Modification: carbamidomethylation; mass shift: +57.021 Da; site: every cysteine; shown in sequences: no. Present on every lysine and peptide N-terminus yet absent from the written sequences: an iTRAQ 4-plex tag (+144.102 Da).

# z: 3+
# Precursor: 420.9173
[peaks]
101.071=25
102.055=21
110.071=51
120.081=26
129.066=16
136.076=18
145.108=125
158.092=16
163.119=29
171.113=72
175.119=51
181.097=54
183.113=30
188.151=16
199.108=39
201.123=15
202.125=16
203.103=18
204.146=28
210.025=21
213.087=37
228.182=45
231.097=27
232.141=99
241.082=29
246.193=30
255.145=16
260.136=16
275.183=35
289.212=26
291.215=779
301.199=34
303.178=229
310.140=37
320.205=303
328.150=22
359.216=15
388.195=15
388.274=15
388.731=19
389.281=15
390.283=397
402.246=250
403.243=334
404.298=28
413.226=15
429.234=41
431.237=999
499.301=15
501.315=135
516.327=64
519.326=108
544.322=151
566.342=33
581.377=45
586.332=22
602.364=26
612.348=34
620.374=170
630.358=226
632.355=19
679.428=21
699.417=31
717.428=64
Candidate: SAQIPTEVK, 0.99
PTMs: only the fixed ones | Precursor mass error: -2.2 ppm | Bond coverage: 8 of 8 | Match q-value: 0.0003 | Observed mass: 1259.730 Da
What each peak is: 101.071 is immonium Q, 102.055 is immonium E, 145.108 is tag ion, 171.113 is internal-PT-CO, 181.097 is internal-PT-H2O, 199.108 is internal-PT, 203.103 is internal-TE-CO, 204.146 is a1, 213.087 is internal-TE-H2O, 231.097 is internal-TE, 232.141 is b1, 275.183 is a2, 291.215 is y1, 303.178 is b2, 310.140 is internal-PTE-H2O, 328.150 is internal-PTE, 359.216 is y5^2+, 390.283 is y2, 403.243 is a3, 413.226 is b3-H2O, 431.237 is b3, 501.315 is y3-H2O, 516.327 is a4, 519.326 is y3, 544.322 is b4, 602.364 is y4-H2O, 620.374 is y4, 699.417 is y5-H2O, 717.428 is y5

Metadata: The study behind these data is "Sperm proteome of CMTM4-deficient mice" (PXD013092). The specimen is from Mus musculus. Sample details: material: sperm; itraq mix: Cmtm4 knockout and wild type. The proteins underwent trypsin digestion. Run on Q Exactive.